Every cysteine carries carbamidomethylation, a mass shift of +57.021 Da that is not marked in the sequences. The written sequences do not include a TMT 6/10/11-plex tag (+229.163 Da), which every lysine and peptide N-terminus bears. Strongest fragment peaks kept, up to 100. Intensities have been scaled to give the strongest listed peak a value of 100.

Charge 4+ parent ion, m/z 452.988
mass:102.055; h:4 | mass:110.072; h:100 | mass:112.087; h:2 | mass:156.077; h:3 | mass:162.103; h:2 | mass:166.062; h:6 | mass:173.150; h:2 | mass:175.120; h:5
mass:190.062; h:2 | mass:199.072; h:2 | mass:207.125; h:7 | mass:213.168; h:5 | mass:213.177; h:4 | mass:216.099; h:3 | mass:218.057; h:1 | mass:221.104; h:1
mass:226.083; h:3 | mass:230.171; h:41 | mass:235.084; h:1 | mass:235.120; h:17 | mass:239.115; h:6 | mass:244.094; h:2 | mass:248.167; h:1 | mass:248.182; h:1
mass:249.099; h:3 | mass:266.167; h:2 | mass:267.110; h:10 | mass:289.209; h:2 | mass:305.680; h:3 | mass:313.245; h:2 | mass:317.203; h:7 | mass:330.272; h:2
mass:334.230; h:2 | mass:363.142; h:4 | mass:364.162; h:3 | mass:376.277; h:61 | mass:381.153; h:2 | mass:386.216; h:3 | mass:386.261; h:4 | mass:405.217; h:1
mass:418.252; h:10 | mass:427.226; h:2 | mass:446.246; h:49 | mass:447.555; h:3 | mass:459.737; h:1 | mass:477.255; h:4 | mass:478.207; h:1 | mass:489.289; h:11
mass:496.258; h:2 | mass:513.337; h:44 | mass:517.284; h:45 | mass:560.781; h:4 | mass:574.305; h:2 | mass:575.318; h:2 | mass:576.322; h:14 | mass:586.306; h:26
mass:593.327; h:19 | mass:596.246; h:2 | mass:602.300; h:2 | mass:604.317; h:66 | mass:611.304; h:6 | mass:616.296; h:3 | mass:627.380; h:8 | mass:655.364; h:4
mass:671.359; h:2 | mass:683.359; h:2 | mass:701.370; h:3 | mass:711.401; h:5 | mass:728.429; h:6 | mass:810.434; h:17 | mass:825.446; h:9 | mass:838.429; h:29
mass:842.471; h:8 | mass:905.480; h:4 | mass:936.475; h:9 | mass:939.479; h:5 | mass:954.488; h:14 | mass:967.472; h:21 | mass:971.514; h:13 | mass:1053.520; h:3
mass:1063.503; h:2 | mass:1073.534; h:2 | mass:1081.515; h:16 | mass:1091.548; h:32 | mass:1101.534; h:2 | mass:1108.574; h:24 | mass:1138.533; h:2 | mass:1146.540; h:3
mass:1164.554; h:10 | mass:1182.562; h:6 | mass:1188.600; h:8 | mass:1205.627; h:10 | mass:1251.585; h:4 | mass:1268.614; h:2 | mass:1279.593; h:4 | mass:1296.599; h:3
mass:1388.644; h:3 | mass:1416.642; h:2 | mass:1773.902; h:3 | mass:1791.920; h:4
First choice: SEASPHENTNHK [high]
Mods: only the fixed ones
Monoisotopic mass: 1807.9219 Da
Matched intensity: 85%
Bonds covered: 11 of 11
Order not shown by the fragments: none
Interpreted peaks: 110.072 immonium H | 604.317 b4 | 376.277 y1 | 446.246 b2 | 517.284 b3 | 513.337 y2 | 230.171 cleaved tag | 1091.548 y7-NH3 | 838.429 b6 | 586.306 b4-H2O | 1108.574 y7 | 967.472 b7 | 235.120 PH internal | 810.434 a6 | 1081.515 b8 | 576.322 a4 | 954.488 y6-NH3 | 971.514 y6 | 489.289 a3 | 267.110 HE internal | 1205.627 y8 | 1164.554 b9-H2O | 418.252 a2 | 825.446 y5-NH3 | 627.380 y3 | 842.471 y5 | 1188.600 y8-NH3 | 207.125 PH-CO internal | 317.203 b1 | 728.429 y4 | 239.115 HE-CO internal | 1182.562 b9 | 711.401 y4-NH3 | 939.479 a7 | 477.255 y6-H2O 2+ | 363.142 HEN-H2O internal | 102.055 immonium E | 1296.599 b10 | 1053.520 a8 | 249.099 HE-H2O internal | 701.370 b5 | 216.099 NT internal | 305.680 y3-NH3 2+ | 226.083 EN-H2O internal | 364.162 PHE internal | 244.094 EN internal | 381.153 HEN internal | 1416.642 b11-NH3 | 289.209 a1 | 683.359 b5-H2O | 1268.614 a10 | 1063.503 b8-H2O | 478.207 PHEN internal

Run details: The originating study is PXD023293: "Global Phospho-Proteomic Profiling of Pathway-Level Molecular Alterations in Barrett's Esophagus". Biological source: Homo sapiens. Enzyme used for proteolysis: trypsin. Acquisition instrument: Q Exactive HF-X. The software merged each recognised isotope cluster into one peak at charge 1.